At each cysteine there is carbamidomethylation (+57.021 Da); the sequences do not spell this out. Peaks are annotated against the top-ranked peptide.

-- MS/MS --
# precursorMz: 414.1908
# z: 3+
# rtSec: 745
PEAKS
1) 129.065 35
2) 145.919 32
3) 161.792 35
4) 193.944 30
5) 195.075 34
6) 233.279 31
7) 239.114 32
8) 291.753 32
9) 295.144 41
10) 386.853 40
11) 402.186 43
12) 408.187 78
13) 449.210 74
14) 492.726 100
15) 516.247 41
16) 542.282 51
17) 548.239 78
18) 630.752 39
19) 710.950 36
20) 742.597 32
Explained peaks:
  449.21 y7 2+
  492.73 y8 2+
  542.28 y4-CH4SO
  548.24 y9-NH3 2+
  239.11 b2-H2O
  408.19 precursor-H2O 3+
Best hit: QQSGPHFM[+15.9949]HR (0.50)

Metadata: Sample source (organism): Nitrososphaera viennensis EN76. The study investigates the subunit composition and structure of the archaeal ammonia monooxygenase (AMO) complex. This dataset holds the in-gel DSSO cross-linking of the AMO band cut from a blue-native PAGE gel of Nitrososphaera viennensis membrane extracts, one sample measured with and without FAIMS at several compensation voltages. The sample: strain: EN76; material: membrane protein complex (ammonia monooxygenase band); treatment: DSSO cross-linking; medium: freshwater medium with ammonium chloride and pyruvate, continuous culture; extract: DDM membrane extract, BN-PAGE band 7. Digested with trypsin. The peptide ions were fragmented by HCD; the mass spectrometer was Q Exactive HF.